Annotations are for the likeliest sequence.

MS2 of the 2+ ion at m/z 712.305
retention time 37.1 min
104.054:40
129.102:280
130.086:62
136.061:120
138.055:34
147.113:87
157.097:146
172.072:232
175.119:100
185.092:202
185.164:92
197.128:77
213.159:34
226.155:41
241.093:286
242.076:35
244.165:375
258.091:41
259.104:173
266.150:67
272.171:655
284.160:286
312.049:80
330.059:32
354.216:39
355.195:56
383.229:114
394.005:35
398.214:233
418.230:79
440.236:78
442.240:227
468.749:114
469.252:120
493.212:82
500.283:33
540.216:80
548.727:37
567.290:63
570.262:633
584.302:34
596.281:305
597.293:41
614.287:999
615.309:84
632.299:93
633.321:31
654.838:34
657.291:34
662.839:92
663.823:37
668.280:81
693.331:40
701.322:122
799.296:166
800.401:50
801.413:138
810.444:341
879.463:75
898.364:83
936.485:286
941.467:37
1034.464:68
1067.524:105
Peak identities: 147.113 -> y1, 244.165 -> y2, 500.283 -> y4, 810.444 -> y7, 1034.464 -> y9, 172.072 -> b2, 259.104 -> b3, 129.102 -> y1-H2O, 130.086 -> y1-NH3, 226.155 -> y2-H2O, 354.216 -> y3-H2O, 355.195 -> y3-NH3, 597.293 -> y5-NH3, 879.463 -> y8-H3PO4, 440.236 -> y8-H3PO4^2, 936.485 -> y9-H3PO4, 468.749 -> y9-H3PO4^2, 1067.524 -> y10-H3PO4, 241.093 -> b3-H2O, 242.076 -> b3-NH3, 567.290 -> PVNQQ internal, 104.054 -> immonium M, 469.252 -> y9-H3PO4^2 isotope
Ranked matches: {"NGSMGS(ph)PVNQQPK": "99%"}
Molecular formula: C54H91N18O23PS
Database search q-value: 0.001
Stretches of unproven order: N1-G2, G5-S6, P7-N9

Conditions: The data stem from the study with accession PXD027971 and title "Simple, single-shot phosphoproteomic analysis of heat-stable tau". The study's record names Macaca mulatta and Rattus norvegicus. Conditions of this sample: material: dorsolateral prefrontal cortex; time: 15.5 years of age; age group: young; extract: heat-stable fraction, TiO2 phosphopeptide enrichment. Enzymatic digestion was performed using trypsin. The measurements were made on Q Exactive.